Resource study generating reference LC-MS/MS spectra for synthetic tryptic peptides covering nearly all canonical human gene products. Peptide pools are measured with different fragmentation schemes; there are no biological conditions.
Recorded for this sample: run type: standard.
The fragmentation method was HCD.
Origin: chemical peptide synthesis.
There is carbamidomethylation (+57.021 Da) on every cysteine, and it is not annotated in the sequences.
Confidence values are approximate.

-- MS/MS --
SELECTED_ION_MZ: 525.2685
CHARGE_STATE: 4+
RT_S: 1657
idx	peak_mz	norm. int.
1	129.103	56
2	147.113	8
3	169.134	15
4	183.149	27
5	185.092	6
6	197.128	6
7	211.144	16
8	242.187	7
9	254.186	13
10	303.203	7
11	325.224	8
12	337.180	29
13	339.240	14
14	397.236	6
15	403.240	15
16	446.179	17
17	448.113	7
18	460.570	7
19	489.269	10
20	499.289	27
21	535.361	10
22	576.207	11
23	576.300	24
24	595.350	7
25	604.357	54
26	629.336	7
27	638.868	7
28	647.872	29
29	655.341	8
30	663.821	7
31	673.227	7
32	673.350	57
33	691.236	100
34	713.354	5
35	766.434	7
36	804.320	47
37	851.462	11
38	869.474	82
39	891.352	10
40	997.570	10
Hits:
  KDCGDDLSPIKPVPSGEGVK, 99%
Formula: C89H148N24O32S
Monoisotopic mass: 2097.0412 Da
Cleavages seen: 12 of 19
Observed mass: 2097.045 Da
Order not shown by the fragments: K1-D5, P9-I10, G16-E17, G18-V19
Assignments: y(1)-H2O 129.103 | y(1) 147.113 | internal PV-CO 169.134 | internal PI-CO 183.149 | internal SP 185.092 | internal PV 197.128 | internal PI 211.144 | internal IK 242.187 | y(3) 303.203 | internal KPV 325.224 | y(7)(2+) 337.180 | internal PIK 339.240 | y(12)(3+) 403.240 | b(8)(2+) 446.179 | internal DCGD 448.113 | y(5) 489.269 | y(10)(2+) 499.289 | internal PIKPV 535.361 | b(5) 576.207 | y(6) 576.300 | y(12)-H2O(2+) 595.350 | y(12)(2+) 604.357 | y(13)-H2O(2+) 638.868 | y(13)(2+) 647.872 | y(7)-H2O 655.341 | b(12)(2+) 663.821 | b(6)-H2O 673.227 | y(7) 673.350 | b(6) 691.236 | b(13)(2+) 713.354 | b(7) 804.320 | y(9)-H2O 851.462 | y(9) 869.474 | b(8) 891.352 | y(10) 997.570